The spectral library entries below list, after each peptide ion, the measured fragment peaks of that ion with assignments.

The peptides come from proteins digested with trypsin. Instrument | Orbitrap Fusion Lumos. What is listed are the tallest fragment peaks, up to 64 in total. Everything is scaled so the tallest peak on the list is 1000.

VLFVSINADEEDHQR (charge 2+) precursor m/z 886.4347
(147.110 96)
(173.128 87)
(175.119 288) = y_1
(185.165 254) = a_2
(213.160 510) = b_2
(216.135 66)
(219.149 122) = int FV-CO
(226.082 182)
(228.135 94) = int IN
(234.145 268)
(243.109 162)
(247.145 76) = int FV
(261.160 109) = int LF
(282.182 98)
(288.204 168)
(302.135 68)
(315.207 112)
(324.084 79)
(327.131 103)
(349.173 149)
(357.177 97)
(358.137 71)
(360.229 261) = b_3
(424.147 66)
(428.291 67)
(429.251 106)
(440.238 572) = y_3
(442.160 78)
(459.186 90)
(459.221 81)
(460.202 119)
(478.216 189)
(487.178 112)
(530.330 92)
(543.336 154)
(555.266 113) = y_4
(577.284 249)
(599.310 67)
(631.326 120)
(684.308 80) = y_5
(689.278 111)
(692.310 119)
(779.346 307)
(795.339 82) = y_6-H2O
(813.353 363) = y_6
(869.474 332)
(890.378 71)
(908.390 371)
(928.380 200) = y_7
(929.397 76)
(999.412 302) = y_8
(1021.474 333)
(1096.439 148) = y_9-NH3
(1113.460 582) = y_9
(1184.535 313)
(1226.545 314) = y_10
(1295.577 125) = y_11-H2O
(1296.556 157) = y_11-NH3
(1313.579 1000) = y_11
(1412.652 224) = y_12
(1413.628 82)
(1528.669 80)
(1559.719 112) = y_13
(1560.816 165)
Confidence: 99%

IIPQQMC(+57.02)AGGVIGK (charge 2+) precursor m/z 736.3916
(129.102 322) = y_1-H2O
(130.086 90) = y_1-NH3
(136.076 81)
(147.113 191) = y_1
(175.119 133)
(183.149 166)
(198.124 155)
(199.181 358) = a_2
(204.134 463) = y_2
(211.144 80)
(215.139 292)
(223.155 329)
(225.124 242)
(243.137 88)
(249.124 136)
(251.150 149)
(254.150 125)
(262.149 258)
(277.119 184)
(282.146 103)
(300.156 143)
(317.219 302) = y_3
(325.187 146)
(330.145 115)
(347.172 173)
(354.178 475) = int PQQ
(371.239 122)
(393.249 183)
(445.188 90)
(451.231 689)
(478.215 155)
(485.218 128) = int PQQM
(528.234 79)
(530.330 188) = y_6
(531.169 88)
(576.228 89)
(588.193 139)
(601.367 260) = y_7
(674.337 416)
(704.286 98)
(716.273 99)
(718.359 103)
(761.398 423) = y_8
(776.386 120)
(830.330 196)
(872.409 85)
(873.461 135)
(889.427 159)
(892.438 563) = y_9
(901.405 135)
(929.395 264)
(1002.491 161)
(1003.483 456)
(1020.496 510) = y_10
(1042.482 84)
(1082.542 125)
(1099.556 131)
(1100.565 514)
(1130.529 331)
(1148.562 217) = y_11
(1219.613 83)
(1220.618 475)
(1228.580 146) = y_12-NH3
(1245.608 1000) = y_12
Confidence: 99%

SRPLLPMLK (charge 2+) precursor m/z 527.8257
(105.066 27)
(110.071 45)
(120.081 86)
(129.102 231) = y_1-H2O
(130.086 137) = y_1-NH3
(136.076 83)
(141.102 22)
(147.113 245) = y_1
(169.097 32)
(173.128 26)
(175.119 74)
(183.149 90) = int PL-CO
(185.165 44)
(187.108 185)
(197.128 26)
(201.124 58)
(211.144 79) = int PL
(227.114 107) = b_2-NH3
(228.135 25)
(229.100 54) = int PM
(242.186 25) = y_2-H2O
(244.140 64) = b_2
(244.166 49)
(248.070 92)
(250.067 32)
(260.197 186) = y_2
(265.119 22)
(271.147 25)
(282.182 37)
(288.203 86)
(324.229 31) = int PLL
(342.186 34) = int LPM
(371.239 59)
(401.218 27)
(454.278 85) = b_4
(488.291 194) = y_4
(539.284 33)
(539.367 128) = a_5
(552.314 21)
(567.362 746) = b_5
(588.347 55)
(595.309 39)
(601.374 24) = y_5
(613.366 60)
(664.411 293) = b_6
(711.377 23)
(712.378 44)
(723.403 26)
(762.437 29)
(767.459 392) = a_7
(789.499 36)
(795.455 861) = b_7
(803.482 23)
(811.511 150) = y_7
(825.460 22)
(856.468 48)
(857.483 71)
(858.487 207)
(880.543 467) = a_8
(908.539 297) = b_8
(926.548 44)
(927.512 55)
(1043.593 41)
(1054.644 1000) = precursor
Confidence: 99%

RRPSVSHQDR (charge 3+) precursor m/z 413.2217
(101.067 61)
(110.071 239) = imm(H)
(112.087 78) = imm(R-NH3)
(129.102 545)
(130.086 93)
(136.075 60)
(143.117 72)
(147.112 133)
(175.119 414) = y_1
(180.113 42)
(181.097 104)
(204.134 73)
(208.108 102)
(209.092 84)
(212.103 41)
(225.098 69)
(226.640 43)
(242.187 41)
(254.161 43)
(279.154 43)
(284.688 73)
(290.146 40) = y_2
(296.183 54) = b_2-NH3
(315.176 70)
(327.167 51)
(358.209 117)
(360.199 69)
(370.244 47)
(404.725 186)
(407.214 46) = precursor-H2O³⁺
(418.204 148) = y_3
(430.194 57)
(431.236 203)
(455.261 234)
(479.271 62)
(480.266 164) = b_4-NH3
(487.262 72)
(497.293 46) = b_4
(513.315 90)
(530.302 64)
(541.281 45) = y_9²⁺
(550.261 61)
(551.342 83)
(555.262 219) = y_4
(565.306 40)
(566.296 105)
(567.291 42)
(574.304 105)
(579.335 64) = b_5-NH3
(600.343 80)
(601.339 197)
(610.283 41)
(642.296 163) = y_5
(666.369 100) = b_6-NH3
(697.397 391)
(711.380 69)
(728.362 48)
(792.456 176) = a_7
(820.452 135) = b_7
(837.479 43)
(1063.524 197)
(1203.599 77)
(1220.626 287)
(1237.648 1000) = precursor
Confidence: 99%

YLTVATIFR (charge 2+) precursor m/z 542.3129
(136.076 341) = imm(Y)
(173.128 65) = int TV-CO
(175.119 45) = y_1
(183.113 12) = int TV-H2O
(201.123 52) = int TV
(215.139 23) = int LT
(229.118 33)
(249.160 388) = a_2
(268.166 12)
(272.161 17) = int TVA
(277.155 127) = b_2
(305.161 41) = y_2-NH3
(322.188 23) = y_2
(328.187 16)
(334.177 11)
(355.198 18)
(358.161 41)
(360.192 76) = b_3-H2O
(373.210 16) = int TVAT
(378.202 43) = b_3
(418.246 15) = y_3-NH3
(429.199 19)
(431.266 27)
(435.271 28) = y_3
(459.260 11) = b_4-H2O
(468.282 20)
(536.319 122) = y_4
(589.346 16) = y_5-H2O
(590.335 13) = y_5-NH3
(607.355 434) = y_5
(706.427 262) = y_6
(763.445 49)
(789.464 32) = y_7-H2O
(790.456 16)
(807.469 1000) = y_7
(817.457 70)
(902.545 64) = y_8-H2O
(920.555 108) = y_8
(980.519 22)
(1048.582 11)
(1065.611 13)
Confidence: 99%